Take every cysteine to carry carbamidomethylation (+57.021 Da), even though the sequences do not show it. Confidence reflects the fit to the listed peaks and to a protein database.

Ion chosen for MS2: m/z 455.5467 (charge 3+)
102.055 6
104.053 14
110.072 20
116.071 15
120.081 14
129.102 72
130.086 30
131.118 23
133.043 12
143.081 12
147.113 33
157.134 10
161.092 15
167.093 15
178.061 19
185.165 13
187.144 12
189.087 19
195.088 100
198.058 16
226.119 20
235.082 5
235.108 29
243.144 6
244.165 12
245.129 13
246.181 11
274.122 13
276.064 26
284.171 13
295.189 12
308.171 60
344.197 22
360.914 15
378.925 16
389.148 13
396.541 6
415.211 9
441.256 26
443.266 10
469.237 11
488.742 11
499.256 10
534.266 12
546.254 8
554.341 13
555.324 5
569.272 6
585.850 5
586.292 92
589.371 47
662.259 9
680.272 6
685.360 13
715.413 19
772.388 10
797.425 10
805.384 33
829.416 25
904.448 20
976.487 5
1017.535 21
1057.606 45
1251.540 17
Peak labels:
110.072	Imm-H
120.081	Imm-F
129.102	y1-H2O+
130.086	y1-NH3+
133.043	Imm-C(cam)
147.113	y1+
274.122	b2+
284.171	y2+
389.148	b3+
415.211	y8++
488.742	y9++
499.256	y4+
546.254	y10++
569.272	y5-NH3+
586.292	y5+
662.259	b6-H2O+
680.272	b6+
685.360	y6+
772.388	y7+
829.416	y8+
976.487	y9+
1251.540	y11+
Sequence: LCDFGSVSTNHK (confidence 0.99)
Modifications: only the fixed ones
Precursor error: -0.6 ppm
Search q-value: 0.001
Measured neutral mass: 1363.618 Da
Residues the ladder does not order: T9-N10

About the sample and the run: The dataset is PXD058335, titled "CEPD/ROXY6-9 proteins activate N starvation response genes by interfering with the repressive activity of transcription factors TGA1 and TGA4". The sample was taken from Arabidopsis thaliana. Experimental condition: strain: Col-0; material: root; treatment: biotin 150 µM, 1 h; extract: streptavidin pull-down of biotinylated proteins. Proteins were cut into peptides with trypsin. MS instrument: Q Exactive HF. Processing: isotope clusters collapsed and converted to charge 1; other peaks left as measured.